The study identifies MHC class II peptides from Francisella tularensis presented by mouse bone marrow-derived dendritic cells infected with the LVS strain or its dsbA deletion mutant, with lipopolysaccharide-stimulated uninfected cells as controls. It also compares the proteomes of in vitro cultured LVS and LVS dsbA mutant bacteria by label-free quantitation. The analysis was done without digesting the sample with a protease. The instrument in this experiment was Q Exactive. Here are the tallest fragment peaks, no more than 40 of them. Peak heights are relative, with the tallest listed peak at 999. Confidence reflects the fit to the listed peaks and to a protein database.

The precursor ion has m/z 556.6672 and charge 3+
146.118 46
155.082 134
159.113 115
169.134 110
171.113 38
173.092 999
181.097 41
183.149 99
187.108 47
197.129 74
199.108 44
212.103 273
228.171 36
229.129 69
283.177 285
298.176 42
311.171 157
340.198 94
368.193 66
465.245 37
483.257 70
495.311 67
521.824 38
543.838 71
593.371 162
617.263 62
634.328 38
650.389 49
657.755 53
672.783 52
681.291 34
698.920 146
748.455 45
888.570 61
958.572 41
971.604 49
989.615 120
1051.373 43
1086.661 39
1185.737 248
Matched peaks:
m/z 173.092: y2 +GP
m/z 483.257: y6
m/z 228.171: b2 +VK
m/z 888.570: b8
m/z 989.615: b9 +T
m/z 495.311: b9²⁺
m/z 1086.661: b10 +P
m/z 543.838: b10²⁺
m/z 1185.737: b11 +V
m/z 593.371: b11²⁺
m/z 698.920: b14²⁺ +PGG
m/z 748.455: b15²⁺ +V
m/z 155.082: y2-H2O
m/z 311.171: y4-H2O
m/z 971.604: b9-H2O
m/z 169.134: internal PV-CO
m/z 171.113: internal TP-CO
m/z 181.097: internal TP-H2O
m/z 197.129: internal PV
m/z 199.108: internal TP
m/z 212.103: internal PGG
m/z 298.176: internal TPV
m/z 368.193: internal PGGVG
Top hit: VKKKAGYITPVPGGVGP
Estimated confidence: fairly confident
Could also be: n/a
PTMs: none | Precursor mass error: +1.6 ppm | Share of listed intensity explained: 72% | Bond coverage: 7 of 16 | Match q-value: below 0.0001 | Observed mass: 1666.980 Da | Residues whose order the peaks leave open: V1-K2, K3-I8, P12-G14, G16-P17